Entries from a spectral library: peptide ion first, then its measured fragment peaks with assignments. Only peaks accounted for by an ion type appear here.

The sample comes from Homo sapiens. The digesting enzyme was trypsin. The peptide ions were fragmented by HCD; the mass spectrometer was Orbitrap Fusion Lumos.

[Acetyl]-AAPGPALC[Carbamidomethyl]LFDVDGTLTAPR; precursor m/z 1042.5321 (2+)
141.102,71 internal-AP-CO;
155.081,151 internal-PG;
169.097,92 internal-AP;
175.118,152 y1;
226.118,112 internal-APG;
246.127,129 internal-LC[Carbamidomethyl]-CO;
252.133,74 internal-PGP;
272.171,669 y2;
274.122,96 internal-LC[Carbamidomethyl];
282.180,80 internal-PAL;
323.171,752 internal-APGP;
343.208,262 y3;
436.255,574 internal-PGPAL;
442.210,99 internal-PALC[Carbamidomethyl];
444.255,166 y4;
557.342,82 y5;
596.285,275 internal-PGPALC[Carbamidomethyl];
715.408,672 y7;
830.433,293 y8;
873.447,282 y16^2;
873.949,367 y16^2+i;
929.504,379 y9;
950.484,999 y18^2;
986.001,122 y19^2;
1044.530,474 y10;
1191.599,549 y11;
1304.684,440 y12;
1464.714,933 y13;
1465.716,980 y13+i;
1577.799,231 y14;
1578.796,421 y14+i;
1745.875,112 y16;
1802.908,97 y17;
1803.902,118 y17+i
Assignment confidence: secure, 99%

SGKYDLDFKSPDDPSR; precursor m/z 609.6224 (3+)
120.081,62 imm(F);
175.119,81 y1;
185.092,31 internal-SP;
186.123,126 internal-GK;
229.118,30 internal-DL;
255.145,28 b3-H2O;
273.155,94 b3;
276.170,181 internal-FK;
279.097,39 internal-YD;
328.114,56 internal-PDD;
341.193,33 y3-H2O;
342.176,36 y3-NH3;
343.658,234 y6^2;
359.203,999 y3;
363.202,45 internal-FKS;
378.169,36 y7-H2O^2;
387.174,93 y7^2;
415.145,55 internal-SPDD;
418.208,57 b4-H2O;
436.219,156 b4;
451.222,55 y8^2;
474.230,213 y4;
507.208,52 internal-YDLD;
515.750,28 y9-H2O^2;
524.756,158 y9^2;
551.245,145 b5;
561.606,29 y14^3;
562.274,63 b10-H2O^2;
571.279,118 b10^2;
580.611,26 y15^3;
582.269,26 y10^2;
582.771,30 y10^2+i;
589.257,141 y5;
603.952,31 prec-NH3^3;
638.812,64 y11^2;
664.330,87 b6;
686.310,759 y6;
696.325,108 y12^2;
725.826,26 b13-H2O^2;
734.832,72 b13^2;
735.334,96 b13^2+i;
755.332,61 y7-H2O;
761.347,30 b7-H2O;
773.341,799 y7;
777.856,190 y13^2;
779.356,313 b7;
898.429,44 a8;
901.437,91 y8;
908.415,39 b8-H2O;
926.425,194 b8;
1048.503,42 y9;
1054.519,95 b9;
1141.549,32 b10
Assignment confidence: secure, 99%

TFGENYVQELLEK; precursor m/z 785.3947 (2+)
120.081,91 imm(F);
129.102,43 y1-H2O;
136.076,29 imm(Y);
147.113,61 y1;
187.071,43 internal-GE;
221.128,999 a2;
249.123,250 b2;
258.145,70 y2-H2O;
276.155,85 y2;
288.134,36 b3-H2O;
301.114,59 internal-GEN;
306.145,156 b3;
334.139,35 internal-FGE;
371.192,30 internal-QEL;
389.239,137 y3;
407.193,31 a4;
435.187,47 b4;
464.177,37 internal-GENY;
502.323,117 y4;
532.204,73 b5-NH3;
631.365,133 y5;
694.282,30 b6-H2O;
695.267,41 b6-NH3;
712.292,37 b6;
741.412,41 y6-H2O;
742.398,79 y6-NH3;
759.424,297 y6;
858.492,397 y7;
1021.555,229 y8;
1135.596,311 y9;
1264.639,82 y10;
1303.649,33 y11-H2O;
1304.634,55 y11-NH3;
1321.660,727 y11
Assignment confidence: secure, 99%